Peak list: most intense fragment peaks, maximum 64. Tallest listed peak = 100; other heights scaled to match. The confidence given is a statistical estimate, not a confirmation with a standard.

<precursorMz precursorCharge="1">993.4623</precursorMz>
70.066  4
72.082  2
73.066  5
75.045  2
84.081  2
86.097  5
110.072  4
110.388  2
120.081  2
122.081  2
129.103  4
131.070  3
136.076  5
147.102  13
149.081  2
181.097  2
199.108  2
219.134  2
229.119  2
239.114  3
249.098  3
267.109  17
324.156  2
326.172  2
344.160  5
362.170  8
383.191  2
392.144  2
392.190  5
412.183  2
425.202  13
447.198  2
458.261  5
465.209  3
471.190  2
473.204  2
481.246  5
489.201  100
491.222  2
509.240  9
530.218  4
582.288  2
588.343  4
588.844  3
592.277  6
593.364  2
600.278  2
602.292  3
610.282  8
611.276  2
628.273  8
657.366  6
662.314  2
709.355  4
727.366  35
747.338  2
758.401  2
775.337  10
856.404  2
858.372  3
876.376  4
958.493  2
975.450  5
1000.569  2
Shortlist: {"HEPTYFTV": "fairly confident"}
PTMs: none
Calculated monoisotopic mass: 992.4603 Da
Precursor error: -5.4 ppm
Intensity explained: 36%
Bond coverage: 5 of 7
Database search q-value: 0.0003
From protein: Filamin-A (FLNA, P21333)
Residues whose order the peaks leave open: P3-T4, T7-V8
Ions assigned: y2 +TV at 219.13 | y6 at 727.37 | y7 +E at 856.40 | b2 +HE at 267.11 | b4 +PT at 465.21 | b5 +Y at 628.27 | b6 +F at 775.34 | y6-H2O at 709.36 | b4-H2O at 447.20 | b7-H2O at 858.37 | a2 at 239.11 | a5 at 600.28 | parent-H2O at 975.45 | internal PTY-H2O at 344.16 | internal PTY at 362.17 | internal TYF at 412.18 | internal PTYF at 509.24 | immonium P at 70.07 | immonium V at 72.08 | immonium H at 110.07 | immonium F at 120.08 | immonium Y at 136.08

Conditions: Sample from Homo sapiens. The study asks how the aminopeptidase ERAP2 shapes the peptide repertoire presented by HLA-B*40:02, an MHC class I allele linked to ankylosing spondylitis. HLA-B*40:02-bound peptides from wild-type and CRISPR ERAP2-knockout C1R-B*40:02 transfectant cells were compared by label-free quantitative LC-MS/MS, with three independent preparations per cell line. The sample: strain: HMy2.C1R transfected with HLA-B*40:02; material: B lymphoblastoid cells; extract: HLA class I-bound peptides (W6/32 immunoaffinity, acid elution). Digestion: none; peptides measured without protease treatment. MS/MS on Q Exactive, fragmentation by HCD.